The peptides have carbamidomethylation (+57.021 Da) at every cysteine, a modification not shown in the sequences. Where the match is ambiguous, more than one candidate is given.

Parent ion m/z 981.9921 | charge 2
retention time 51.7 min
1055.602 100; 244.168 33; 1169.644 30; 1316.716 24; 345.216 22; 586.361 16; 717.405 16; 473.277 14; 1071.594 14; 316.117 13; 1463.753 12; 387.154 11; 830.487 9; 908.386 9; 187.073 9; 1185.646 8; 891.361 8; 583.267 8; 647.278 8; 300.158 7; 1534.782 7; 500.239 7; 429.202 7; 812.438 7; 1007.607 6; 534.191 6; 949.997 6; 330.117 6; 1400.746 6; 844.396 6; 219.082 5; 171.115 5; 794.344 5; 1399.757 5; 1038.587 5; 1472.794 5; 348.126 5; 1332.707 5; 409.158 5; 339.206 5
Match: IGEEAM(ox)FNPQLMIQTPK, firm, 99%
Elemental formula: C86H139N21O27S2; Monoisotopic mass: 1961.9591 Da; Backbone bonds with an ion: 13 of 16; Neutral mass: 1961.970 Da; Residues the ladder does not order: I1-G2, P9-Q10, P16-K17
Fragment annotation: 244.168: y2, 345.216: y3, 473.277: y4, 586.361: y5, 717.405: y6, 830.487: y7, 1055.602: y9, 1169.644: y10, 1316.716: y11, 1463.753: y12, 1534.782: y13, 171.115: b2, 300.158: b3, 429.202: b4, 500.239: b5, 647.278: b6, 794.344: b7, 908.386: b8, 1399.757: y12-CH4SO, 844.396: b8-CH4SO, 891.361: b8-NH3, 949.997: prec-CH4SO 2+, 187.073: int(GE), 219.082: int(AM(ox)), 316.117: int(GEE), 330.117: int(EAM(ox)-H2O), 339.206: int(PQL), 348.126: int(EAM(ox)), 387.154: int(GEEA), 409.158: int(M(ox)FN)

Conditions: The sample originates from Homo sapiens. Proteolysis was carried out with trypsin. Peptide fragmentation: HCD.